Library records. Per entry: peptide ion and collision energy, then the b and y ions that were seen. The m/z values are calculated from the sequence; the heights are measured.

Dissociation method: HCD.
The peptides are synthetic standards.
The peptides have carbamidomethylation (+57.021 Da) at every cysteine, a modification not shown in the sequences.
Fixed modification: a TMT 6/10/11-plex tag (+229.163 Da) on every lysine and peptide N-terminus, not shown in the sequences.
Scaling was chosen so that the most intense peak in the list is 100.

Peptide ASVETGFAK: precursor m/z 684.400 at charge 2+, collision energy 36
301.207 77 b1
376.276 72 y1
388.239 76 b2
447.313 55 y2
487.308 57 b3
594.381 25 y3
616.350 100 b4
651.403 65 y4
717.398 42 b5
752.450 87 y5
774.419 35 b6
881.493 62 y6
921.488 47 b7
980.561 32 y7
992.525 36 b8
1067.593 70 y8

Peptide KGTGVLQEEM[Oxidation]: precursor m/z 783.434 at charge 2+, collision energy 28
166.053 16 y1
295.096 8 y2
424.138 3 y3
451.297 11 b5^2
507.839 18 b6^2
552.197 6 y4
571.869 38 b7^2
587.428 8 b1
636.390 61 b8^2
644.450 2 b2
665.281 4 y5
700.911 100 b9^2
745.497 3 b3
802.519 2 b4
901.587 10 b5
979.440 1 y9
1014.671 11 b6
1142.730 9 b7
1271.772 5 b8
1400.815 2 b9

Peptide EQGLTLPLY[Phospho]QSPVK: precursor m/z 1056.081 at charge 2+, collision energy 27
359.213 28 b1
376.276 80 y1
487.271 22 b2
544.293 12 b3
572.397 59 y3
620.831 3 y8^2
657.377 35 b4
659.429 27 y4
758.425 46 b5
787.488 7 y5
871.509 100 b6
1030.517 7 y6
1081.646 6 b8
1240.654 52 y8
1324.675 3 b9
1353.738 8 y9
1452.734 3 b10
1454.786 9 y10

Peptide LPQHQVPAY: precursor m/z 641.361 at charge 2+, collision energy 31
182.081 2 y1
253.118 5 y2
343.254 8 b1
350.171 47 y3
353.216 20 b4^2
417.245 100 b5^2
449.239 4 y4
466.779 30 b6^2
515.306 1 b7^2
550.824 3 b8^2
568.366 16 b3
705.424 14 b4
833.483 20 b5
932.552 20 b6